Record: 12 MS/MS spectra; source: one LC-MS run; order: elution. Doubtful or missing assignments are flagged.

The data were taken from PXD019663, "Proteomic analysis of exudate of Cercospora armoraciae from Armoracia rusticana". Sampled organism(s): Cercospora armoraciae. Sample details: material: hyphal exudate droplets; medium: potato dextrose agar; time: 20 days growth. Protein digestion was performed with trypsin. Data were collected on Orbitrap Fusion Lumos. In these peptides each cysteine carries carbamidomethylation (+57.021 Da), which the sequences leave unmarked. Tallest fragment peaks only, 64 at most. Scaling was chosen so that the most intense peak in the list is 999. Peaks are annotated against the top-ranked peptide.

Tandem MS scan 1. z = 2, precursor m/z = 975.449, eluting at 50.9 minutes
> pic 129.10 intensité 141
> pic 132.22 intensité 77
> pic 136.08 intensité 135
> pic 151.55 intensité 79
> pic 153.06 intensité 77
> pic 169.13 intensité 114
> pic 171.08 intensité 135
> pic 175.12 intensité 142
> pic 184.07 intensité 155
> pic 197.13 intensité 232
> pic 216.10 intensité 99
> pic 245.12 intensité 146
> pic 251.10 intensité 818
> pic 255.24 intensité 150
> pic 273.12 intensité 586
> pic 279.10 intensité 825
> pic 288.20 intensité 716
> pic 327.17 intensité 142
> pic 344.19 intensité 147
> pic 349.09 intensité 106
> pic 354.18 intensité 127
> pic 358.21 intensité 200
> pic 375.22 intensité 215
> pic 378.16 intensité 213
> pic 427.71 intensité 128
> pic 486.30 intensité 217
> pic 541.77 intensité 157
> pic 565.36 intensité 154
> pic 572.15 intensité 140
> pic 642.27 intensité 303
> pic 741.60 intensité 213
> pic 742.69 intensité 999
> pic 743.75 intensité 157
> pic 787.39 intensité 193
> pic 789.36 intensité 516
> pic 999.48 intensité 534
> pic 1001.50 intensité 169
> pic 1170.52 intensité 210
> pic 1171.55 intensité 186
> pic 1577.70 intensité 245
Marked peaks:
  129.10 y1-H2O
  136.08 Imm-Y
  251.10 a2
  279.10 b2
  358.21 y3
  378.16 b3
  486.30 y4
  642.27 internal-PDGEDK
  787.39 y7
  999.48 y9
  1170.52 y11
Possible identities: {"DYVSSQVGNPDGEDKPNK isolated at M+1": 0.90}
Elemental formula: C81H125N23O33

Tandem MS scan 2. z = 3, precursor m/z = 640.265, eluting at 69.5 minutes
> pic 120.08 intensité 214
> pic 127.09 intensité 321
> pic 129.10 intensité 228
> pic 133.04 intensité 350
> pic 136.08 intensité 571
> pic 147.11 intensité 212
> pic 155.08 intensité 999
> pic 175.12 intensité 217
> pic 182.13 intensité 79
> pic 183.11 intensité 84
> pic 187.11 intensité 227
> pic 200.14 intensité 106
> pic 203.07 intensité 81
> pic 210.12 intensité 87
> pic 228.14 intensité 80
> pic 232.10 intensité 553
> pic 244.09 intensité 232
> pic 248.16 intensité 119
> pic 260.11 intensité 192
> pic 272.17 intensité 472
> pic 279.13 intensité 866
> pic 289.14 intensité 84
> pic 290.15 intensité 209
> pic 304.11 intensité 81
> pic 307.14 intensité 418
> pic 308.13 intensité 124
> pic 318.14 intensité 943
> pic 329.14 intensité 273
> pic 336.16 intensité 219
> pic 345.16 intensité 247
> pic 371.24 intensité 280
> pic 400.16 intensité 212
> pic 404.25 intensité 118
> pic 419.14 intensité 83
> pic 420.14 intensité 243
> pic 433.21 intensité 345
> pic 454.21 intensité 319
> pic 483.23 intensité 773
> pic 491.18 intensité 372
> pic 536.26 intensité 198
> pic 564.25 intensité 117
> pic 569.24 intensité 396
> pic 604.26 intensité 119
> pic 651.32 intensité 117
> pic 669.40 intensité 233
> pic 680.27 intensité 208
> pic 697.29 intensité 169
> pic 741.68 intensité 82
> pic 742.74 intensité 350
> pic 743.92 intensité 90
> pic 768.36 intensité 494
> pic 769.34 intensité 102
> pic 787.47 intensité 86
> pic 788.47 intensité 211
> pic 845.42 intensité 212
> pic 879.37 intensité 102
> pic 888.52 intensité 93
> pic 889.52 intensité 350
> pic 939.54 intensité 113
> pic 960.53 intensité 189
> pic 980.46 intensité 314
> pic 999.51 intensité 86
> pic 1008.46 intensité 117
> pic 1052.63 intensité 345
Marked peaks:
  120.08 Imm-F
  129.10 y1-H2O
  133.04 a1
  147.11 y1
  260.11 b2
  304.11 internal-TSD
  307.14 y2
  345.16 internal-CAI
  419.14 internal-TSDD
  420.14 b3
  454.21 y3
  491.18 b4
  569.24 y4
  604.26 b5
  680.27 y5-NH3
  697.29 y5
  879.37 y15^2+
Possible identities: {"CVCAITSDDQAQDFCK isolated at M+1": 0.99}
Elemental formula: C76H120N22O30S3

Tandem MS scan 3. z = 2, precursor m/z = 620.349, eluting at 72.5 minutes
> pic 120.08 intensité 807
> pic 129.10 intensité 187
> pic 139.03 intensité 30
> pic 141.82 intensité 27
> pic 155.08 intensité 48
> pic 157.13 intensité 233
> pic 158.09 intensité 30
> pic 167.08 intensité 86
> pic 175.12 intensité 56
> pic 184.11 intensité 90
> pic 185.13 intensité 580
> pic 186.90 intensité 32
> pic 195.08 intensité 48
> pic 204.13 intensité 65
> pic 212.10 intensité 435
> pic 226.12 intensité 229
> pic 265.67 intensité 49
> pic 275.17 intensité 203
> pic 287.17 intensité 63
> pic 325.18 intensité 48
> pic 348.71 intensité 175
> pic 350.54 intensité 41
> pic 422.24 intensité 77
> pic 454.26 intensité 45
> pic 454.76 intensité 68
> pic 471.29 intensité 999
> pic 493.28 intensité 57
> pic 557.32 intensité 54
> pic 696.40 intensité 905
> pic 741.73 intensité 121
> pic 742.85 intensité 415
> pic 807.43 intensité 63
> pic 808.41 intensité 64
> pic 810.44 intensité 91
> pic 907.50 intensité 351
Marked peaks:
  120.08 Imm-F
  129.10 y1-H2O
  157.13 a2
  184.11 internal-PN-CO
  185.13 b2
  204.13 y2
  212.10 internal-PN
  226.12 internal-PQ
  275.17 y3
  325.18 internal-QPV
  348.71 y7^2+
  422.24 internal-PQPV
  454.26 y9^2+
  471.29 y5
  493.28 internal-PQPVA
  696.40 y7
  810.44 y8
  907.50 y9
Possible identities: {"IAFPNPQPVAGK isolated at M+1": 0.99}
Elemental formula: C58H91N15O15

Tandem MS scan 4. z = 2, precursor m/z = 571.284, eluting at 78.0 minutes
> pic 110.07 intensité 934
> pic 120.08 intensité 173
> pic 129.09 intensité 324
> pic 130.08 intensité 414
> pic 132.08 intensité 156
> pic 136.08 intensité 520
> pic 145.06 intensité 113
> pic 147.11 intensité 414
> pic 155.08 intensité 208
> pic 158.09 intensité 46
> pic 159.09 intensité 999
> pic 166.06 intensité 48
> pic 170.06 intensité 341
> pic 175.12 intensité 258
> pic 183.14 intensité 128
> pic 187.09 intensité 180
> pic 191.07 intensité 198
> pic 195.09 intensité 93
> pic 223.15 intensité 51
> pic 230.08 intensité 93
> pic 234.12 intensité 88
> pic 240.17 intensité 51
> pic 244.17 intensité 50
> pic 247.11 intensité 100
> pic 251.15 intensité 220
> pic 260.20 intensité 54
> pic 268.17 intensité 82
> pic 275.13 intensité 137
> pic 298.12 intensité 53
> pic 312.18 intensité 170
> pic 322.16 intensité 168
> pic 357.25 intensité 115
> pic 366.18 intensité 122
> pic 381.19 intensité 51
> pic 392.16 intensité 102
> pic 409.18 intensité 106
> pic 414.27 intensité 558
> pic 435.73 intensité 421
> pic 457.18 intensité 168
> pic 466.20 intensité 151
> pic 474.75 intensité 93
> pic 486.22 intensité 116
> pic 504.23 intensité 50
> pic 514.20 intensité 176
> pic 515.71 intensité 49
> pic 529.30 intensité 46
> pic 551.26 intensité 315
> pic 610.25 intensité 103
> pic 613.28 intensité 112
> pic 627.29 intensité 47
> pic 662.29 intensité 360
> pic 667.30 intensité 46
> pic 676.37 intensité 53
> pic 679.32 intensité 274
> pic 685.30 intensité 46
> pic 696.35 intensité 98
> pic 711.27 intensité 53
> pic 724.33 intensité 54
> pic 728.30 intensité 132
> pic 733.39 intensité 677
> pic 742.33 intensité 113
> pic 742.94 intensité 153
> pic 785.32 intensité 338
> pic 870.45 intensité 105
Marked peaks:
  110.07 Imm-H
  120.08 Imm-F
  130.08 y1-NH3
  147.11 y1
  260.20 y2
  268.17 internal-GPI
  357.25 y3
  381.19 a3
  409.18 b3
  414.27 y4
  435.73 y8^2+
  457.18 internal-HGFD
  529.30 y5
  613.28 b5
  676.37 y6
  728.30 b6
  733.39 y7
  785.32 b7
  870.45 y8
Possible identities: {"[+43.0058]-DLHGFDGPIK": 0.70, "something else": 0.30}

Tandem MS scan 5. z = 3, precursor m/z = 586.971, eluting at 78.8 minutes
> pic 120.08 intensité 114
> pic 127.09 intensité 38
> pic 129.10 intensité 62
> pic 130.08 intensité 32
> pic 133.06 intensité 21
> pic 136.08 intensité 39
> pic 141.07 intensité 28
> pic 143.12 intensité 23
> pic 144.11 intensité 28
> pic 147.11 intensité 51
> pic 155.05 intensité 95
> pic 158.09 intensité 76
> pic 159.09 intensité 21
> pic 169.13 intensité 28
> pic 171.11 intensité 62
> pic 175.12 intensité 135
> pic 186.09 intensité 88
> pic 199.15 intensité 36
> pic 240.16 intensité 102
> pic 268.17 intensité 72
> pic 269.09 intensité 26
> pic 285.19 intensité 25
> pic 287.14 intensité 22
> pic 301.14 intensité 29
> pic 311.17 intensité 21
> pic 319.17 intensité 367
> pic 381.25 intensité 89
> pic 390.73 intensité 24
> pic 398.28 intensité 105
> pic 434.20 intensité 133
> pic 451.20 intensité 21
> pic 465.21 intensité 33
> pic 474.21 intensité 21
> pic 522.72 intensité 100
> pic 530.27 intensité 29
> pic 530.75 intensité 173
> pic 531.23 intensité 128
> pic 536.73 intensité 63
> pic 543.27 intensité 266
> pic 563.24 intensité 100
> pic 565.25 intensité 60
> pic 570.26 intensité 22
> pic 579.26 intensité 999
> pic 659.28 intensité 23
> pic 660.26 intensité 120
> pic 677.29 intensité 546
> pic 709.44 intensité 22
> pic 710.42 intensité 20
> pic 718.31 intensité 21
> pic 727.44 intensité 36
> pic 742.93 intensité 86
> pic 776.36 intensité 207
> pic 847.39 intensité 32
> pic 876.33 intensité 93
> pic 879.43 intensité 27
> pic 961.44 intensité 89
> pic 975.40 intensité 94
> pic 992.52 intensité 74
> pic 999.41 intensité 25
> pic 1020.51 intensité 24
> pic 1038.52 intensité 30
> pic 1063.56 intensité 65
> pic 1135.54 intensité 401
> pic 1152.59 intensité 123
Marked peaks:
  144.11 a1
  158.09 y1-NH3
  175.12 y1
  268.17 b2-NH3
  285.19 b2
  287.14 internal-TAN
  319.17 y3
  381.25 b3-NH3
  390.73 b7-H2O^2+
  398.28 b3
  434.20 y4
  563.24 y5
  659.28 y6-H2O
  660.26 y6-NH3
  677.29 y6
  727.44 b6
  776.36 y7
  847.39 y8
  961.44 y9
Possible identities: {"[+43.0058]-KLILDTANAVNEDGSR": 0.80, "something else": 0.20}

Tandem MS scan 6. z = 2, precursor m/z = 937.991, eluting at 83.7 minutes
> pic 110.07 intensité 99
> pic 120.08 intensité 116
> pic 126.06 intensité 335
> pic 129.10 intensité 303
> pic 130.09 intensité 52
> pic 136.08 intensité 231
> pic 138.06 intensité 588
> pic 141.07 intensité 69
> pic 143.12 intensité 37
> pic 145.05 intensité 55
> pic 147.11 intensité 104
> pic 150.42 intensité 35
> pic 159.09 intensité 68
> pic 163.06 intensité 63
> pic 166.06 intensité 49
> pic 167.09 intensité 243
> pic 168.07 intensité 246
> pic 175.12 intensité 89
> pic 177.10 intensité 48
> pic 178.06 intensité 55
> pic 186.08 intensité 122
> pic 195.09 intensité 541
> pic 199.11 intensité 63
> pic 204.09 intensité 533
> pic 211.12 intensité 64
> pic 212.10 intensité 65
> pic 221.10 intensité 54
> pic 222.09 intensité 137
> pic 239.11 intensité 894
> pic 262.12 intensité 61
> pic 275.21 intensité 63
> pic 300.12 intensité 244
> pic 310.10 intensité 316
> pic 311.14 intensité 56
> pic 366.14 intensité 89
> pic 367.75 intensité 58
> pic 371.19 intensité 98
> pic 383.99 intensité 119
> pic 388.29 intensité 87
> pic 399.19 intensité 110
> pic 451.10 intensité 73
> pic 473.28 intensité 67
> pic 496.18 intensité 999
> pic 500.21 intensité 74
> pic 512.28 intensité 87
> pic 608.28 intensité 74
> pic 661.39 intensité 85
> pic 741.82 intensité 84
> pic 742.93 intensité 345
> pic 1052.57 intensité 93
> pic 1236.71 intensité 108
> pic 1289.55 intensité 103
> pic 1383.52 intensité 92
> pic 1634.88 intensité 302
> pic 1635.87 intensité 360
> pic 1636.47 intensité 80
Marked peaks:
  110.07 Imm-H
  129.10 y1-H2O
  130.09 y1-NH3
  136.08 Imm-Y
  147.11 y1
  211.12 a2
  221.10 b2-H2O
  239.11 b2
  275.21 y2
  300.12 internal-PSD
  388.29 y3
  399.19 internal-PSDV
  512.28 internal-PSDVL
  661.39 y6
  1052.57 y9
  1236.71 y11
  1634.88 y15
Possible identities: {"THPSDVLALYDASDLKK isolated at M+2": 0.90}
Elemental formula: C83H133N21O28

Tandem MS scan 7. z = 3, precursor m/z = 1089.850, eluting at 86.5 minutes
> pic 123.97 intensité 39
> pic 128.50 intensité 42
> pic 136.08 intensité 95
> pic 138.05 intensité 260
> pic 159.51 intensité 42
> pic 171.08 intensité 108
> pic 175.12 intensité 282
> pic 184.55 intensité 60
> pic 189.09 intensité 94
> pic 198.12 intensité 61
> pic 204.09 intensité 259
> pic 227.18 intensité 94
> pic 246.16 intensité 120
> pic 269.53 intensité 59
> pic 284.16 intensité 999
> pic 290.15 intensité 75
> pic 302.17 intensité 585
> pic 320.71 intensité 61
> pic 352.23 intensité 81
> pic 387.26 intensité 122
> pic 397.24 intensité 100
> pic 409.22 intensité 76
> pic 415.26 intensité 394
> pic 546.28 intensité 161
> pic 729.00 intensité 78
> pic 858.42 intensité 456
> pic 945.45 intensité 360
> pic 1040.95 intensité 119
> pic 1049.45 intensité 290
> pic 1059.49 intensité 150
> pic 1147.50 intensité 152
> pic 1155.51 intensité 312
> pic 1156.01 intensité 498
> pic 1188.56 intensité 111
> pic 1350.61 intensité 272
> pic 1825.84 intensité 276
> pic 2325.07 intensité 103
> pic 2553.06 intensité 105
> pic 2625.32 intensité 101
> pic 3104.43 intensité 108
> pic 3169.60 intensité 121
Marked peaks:
  136.08 Imm-Y
  171.08 b2-H2O
  175.12 y1
  189.09 b2
  227.18 internal-LL
  246.16 y2
  284.16 b3-H2O
  302.17 b3
  387.26 a4
  397.24 b4-H2O
  409.22 y3
  415.26 b4
  546.28 y4
  858.42 y7
  945.45 y8
  1040.95 y18-NH3^2+
  1059.49 y9
  1155.51 y20^2+
  1156.01 y20^2+ isotope
  1350.61 y11
  1825.84 y15
Possible identities: {"STLLLSNQTPN[+0.9840]GTNPSQYYQNSPTNHYAR": 0.85, "something else": 0.15}
Elemental formula: C140H211N41O50

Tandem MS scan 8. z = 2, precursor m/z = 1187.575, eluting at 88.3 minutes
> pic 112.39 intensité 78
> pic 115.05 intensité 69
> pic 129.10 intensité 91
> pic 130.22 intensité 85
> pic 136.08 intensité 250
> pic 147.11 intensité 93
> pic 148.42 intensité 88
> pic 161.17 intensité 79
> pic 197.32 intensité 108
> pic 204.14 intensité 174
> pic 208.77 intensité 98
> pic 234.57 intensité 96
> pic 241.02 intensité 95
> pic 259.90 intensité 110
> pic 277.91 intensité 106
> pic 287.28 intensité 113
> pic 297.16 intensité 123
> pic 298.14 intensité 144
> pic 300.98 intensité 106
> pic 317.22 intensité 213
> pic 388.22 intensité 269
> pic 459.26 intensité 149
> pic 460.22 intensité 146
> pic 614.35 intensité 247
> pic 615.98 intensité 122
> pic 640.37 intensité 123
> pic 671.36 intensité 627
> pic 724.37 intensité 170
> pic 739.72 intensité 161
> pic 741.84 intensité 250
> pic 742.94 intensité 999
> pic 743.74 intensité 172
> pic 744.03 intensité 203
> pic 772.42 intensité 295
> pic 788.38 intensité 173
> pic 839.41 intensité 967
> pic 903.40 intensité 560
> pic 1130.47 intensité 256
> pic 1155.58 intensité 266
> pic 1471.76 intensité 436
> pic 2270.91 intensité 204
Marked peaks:
  129.10 y1-H2O
  147.11 y1
  204.14 y2
  298.14 internal-PAE
  317.22 y3
  614.35 y6
  671.36 y7
  772.42 y8
  788.38 b6
  839.41 b7-CH4SO
  903.40 b7
  1155.58 parent-CH4SO^2+
  1471.76 y15
Possible identities: {"M[+15.9949]RDQIQN[+0.9840]GGNAWTITGPAELGK": 0.90}
Elemental formula: C100H160N30O35S

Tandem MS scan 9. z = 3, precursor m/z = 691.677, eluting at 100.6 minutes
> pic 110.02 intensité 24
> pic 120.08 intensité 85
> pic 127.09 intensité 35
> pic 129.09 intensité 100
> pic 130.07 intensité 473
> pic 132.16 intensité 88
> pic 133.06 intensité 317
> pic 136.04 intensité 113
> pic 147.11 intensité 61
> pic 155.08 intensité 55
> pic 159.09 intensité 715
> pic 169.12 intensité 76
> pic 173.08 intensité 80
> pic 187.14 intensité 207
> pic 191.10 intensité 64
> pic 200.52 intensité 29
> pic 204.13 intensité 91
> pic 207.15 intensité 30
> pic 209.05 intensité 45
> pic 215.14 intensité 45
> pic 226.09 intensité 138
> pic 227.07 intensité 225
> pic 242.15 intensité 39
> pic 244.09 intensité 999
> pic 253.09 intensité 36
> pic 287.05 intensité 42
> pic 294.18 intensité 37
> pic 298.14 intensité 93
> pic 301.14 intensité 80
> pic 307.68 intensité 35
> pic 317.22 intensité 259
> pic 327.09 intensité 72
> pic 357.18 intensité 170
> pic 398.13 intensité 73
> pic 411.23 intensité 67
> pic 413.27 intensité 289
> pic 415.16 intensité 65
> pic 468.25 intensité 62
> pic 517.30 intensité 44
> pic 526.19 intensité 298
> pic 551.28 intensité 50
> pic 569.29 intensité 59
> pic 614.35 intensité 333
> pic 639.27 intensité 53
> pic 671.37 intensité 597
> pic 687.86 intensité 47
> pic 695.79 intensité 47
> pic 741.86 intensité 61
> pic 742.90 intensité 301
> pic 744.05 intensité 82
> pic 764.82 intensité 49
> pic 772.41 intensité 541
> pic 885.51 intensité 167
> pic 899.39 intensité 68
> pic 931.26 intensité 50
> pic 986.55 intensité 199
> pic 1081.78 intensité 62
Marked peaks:
  127.09 internal-GP-CO
  147.11 y1
  155.08 internal-GP
  159.09 Imm-W
  204.13 y2
  215.14 internal-TI
  227.07 b2-NH3
  242.15 internal-QI
  244.09 b2
  298.14 internal-PAE
  307.68 y6^2+
  317.22 y3
  357.18 b3
  411.23 internal-PAEL
  468.25 internal-PAELG
  517.30 y5
  614.35 y6
  639.27 b6-H2O
  671.37 y7
  772.41 y8
  885.51 y9
  899.39 b9
  986.55 y10
Possible identities: {"DQIQN[+0.9840]GGNAWTITGPAELGK isolated at M+2": 0.65, "DQIQNGGN[+0.9840]AWTITGPAELGK isolated at M+2": 0.20, "something else": 0.15}

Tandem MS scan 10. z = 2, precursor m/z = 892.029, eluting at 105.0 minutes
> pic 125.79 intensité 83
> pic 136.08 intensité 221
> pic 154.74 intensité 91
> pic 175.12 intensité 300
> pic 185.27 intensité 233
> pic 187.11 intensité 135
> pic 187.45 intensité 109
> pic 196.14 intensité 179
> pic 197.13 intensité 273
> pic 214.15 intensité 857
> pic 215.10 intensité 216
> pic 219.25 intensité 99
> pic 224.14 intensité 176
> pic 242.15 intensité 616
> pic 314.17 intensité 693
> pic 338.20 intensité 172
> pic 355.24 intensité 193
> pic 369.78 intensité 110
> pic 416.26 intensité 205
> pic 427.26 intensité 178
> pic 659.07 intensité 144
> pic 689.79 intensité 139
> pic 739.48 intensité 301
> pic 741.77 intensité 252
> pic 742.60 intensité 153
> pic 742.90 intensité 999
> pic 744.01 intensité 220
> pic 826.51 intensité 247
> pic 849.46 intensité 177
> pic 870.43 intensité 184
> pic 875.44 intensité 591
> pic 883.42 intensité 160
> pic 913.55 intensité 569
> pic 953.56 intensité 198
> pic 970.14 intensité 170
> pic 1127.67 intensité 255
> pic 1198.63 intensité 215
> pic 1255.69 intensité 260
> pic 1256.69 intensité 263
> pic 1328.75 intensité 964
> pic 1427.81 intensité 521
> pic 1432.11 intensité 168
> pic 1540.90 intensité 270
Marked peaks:
  175.12 y1
  187.11 internal-VS
  214.15 a2
  224.14 b2-H2O
  242.15 b2
  338.20 b3-NH3
  355.24 b3
  416.26 y3
  739.48 y6
  826.51 y7
  913.55 y8
  1127.67 y10
  1328.75 y13
  1427.81 y14
  1540.90 y15
Possible identities: {"QIIVSGGTLSSPLILQR isolated at M+1": 0.99}
Elemental formula: C79H140N22O24

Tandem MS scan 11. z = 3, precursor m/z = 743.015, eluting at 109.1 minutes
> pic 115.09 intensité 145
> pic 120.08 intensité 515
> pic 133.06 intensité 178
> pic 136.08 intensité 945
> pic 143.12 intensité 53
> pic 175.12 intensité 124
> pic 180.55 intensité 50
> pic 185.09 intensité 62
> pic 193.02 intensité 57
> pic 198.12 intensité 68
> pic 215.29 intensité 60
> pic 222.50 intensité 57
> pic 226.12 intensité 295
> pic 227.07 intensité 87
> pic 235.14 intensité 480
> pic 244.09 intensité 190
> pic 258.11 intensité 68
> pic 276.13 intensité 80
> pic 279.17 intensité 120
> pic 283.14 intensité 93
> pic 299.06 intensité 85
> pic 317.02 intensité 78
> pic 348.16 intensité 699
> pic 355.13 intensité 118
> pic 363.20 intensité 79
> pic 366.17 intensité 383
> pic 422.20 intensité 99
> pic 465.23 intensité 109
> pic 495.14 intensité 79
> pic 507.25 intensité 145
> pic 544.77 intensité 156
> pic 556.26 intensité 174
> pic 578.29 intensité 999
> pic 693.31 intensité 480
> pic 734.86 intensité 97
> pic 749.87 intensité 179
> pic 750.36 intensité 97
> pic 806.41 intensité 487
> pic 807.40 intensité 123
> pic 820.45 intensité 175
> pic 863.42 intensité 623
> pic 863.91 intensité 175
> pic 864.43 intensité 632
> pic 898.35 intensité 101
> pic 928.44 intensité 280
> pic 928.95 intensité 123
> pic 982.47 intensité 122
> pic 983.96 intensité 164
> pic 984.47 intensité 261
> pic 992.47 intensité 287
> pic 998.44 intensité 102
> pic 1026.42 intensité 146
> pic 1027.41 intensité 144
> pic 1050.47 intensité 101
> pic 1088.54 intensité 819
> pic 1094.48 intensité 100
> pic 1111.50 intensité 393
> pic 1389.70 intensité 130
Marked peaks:
  120.08 Imm-F
  175.12 y1
  198.12 internal-PQ-CO
  226.12 internal-PQ
  227.07 b2-NH3
  244.09 b2
  258.11 internal-QE
  276.13 internal-FQ
  283.14 internal-PQG
  355.13 b3-NH3
  363.20 y3
  507.25 y5
  544.77 y11^2+
  578.29 y6
  693.31 y7
  806.41 y8
  863.42 y9
  863.91 y16^2+
  864.43 y9 isotope
  898.35 b7
  928.44 y17^2+
  983.96 y18-NH3^2+
  984.47 y18-NH3^2+ isotope
  992.47 y18^2+
  1026.42 b8
  1088.54 y11
Possible identities: {"DQQEDLFQIPQGIDAGSSTR plus a sodium ion in place of a proton (+21.982 Da), site not determined": 0.90}

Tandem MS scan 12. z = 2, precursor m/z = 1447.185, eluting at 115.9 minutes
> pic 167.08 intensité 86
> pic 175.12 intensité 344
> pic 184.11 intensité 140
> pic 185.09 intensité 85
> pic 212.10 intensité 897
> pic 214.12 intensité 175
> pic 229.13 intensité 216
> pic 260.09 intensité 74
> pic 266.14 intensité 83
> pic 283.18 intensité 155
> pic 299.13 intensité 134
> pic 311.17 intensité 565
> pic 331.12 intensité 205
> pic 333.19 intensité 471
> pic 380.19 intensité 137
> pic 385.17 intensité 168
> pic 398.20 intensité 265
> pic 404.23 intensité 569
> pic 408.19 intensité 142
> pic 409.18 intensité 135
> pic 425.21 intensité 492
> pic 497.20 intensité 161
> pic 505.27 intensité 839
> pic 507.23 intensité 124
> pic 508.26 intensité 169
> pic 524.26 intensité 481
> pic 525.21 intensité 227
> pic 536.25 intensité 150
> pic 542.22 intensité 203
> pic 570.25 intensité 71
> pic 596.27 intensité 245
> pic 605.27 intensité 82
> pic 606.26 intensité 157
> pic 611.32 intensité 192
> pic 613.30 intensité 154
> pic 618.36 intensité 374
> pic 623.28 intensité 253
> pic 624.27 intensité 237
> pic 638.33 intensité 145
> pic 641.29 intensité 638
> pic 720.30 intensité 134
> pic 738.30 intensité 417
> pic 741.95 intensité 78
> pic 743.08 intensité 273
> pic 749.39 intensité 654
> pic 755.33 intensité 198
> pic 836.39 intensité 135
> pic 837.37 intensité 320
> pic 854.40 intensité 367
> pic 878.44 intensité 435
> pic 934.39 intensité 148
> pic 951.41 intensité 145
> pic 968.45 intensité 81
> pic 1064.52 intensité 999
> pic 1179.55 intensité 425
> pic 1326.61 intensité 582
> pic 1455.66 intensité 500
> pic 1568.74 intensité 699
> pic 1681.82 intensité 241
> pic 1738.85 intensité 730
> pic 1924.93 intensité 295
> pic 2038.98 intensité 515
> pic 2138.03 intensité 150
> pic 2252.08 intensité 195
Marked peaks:
  167.08 internal-SP-H2O
  175.12 y1
  184.11 internal-PN-CO
  185.09 internal-SP
  212.10 internal-PN
  214.12 internal-NV
  229.13 y2-NH3
  260.09 internal-GDS
  299.13 internal-SPN
  311.17 internal-PNV
  331.12 b4
  333.19 y3
  398.20 internal-SPNV
  404.23 y4
  425.21 internal-PNVN
  505.27 y5
  542.22 b6
  613.30 a7
  618.36 y6
  623.28 b7-H2O
  624.27 b7-NH3
  638.33 internal-PNVNVN
  641.29 b7
  738.30 b8-NH3
  749.39 y7
  755.33 b8
  836.39 b9-H2O
  837.37 b9-NH3
  854.40 b9
  878.44 y8
  951.41 b10-NH3
  968.45 b10
  1064.52 y9
  1179.55 y10
  1326.61 y11
  1455.66 y12
  1568.74 y13
  1681.82 y14
  1738.85 y15
  1924.93 y16
  2038.98 y17
  2138.03 y18
  2252.08 y19
Possible identities: {"AGDSPNVNVNWGILEFDWEMLTASAR isolated at M+1": 0.99}
Elemental formula: C128H190N34O41S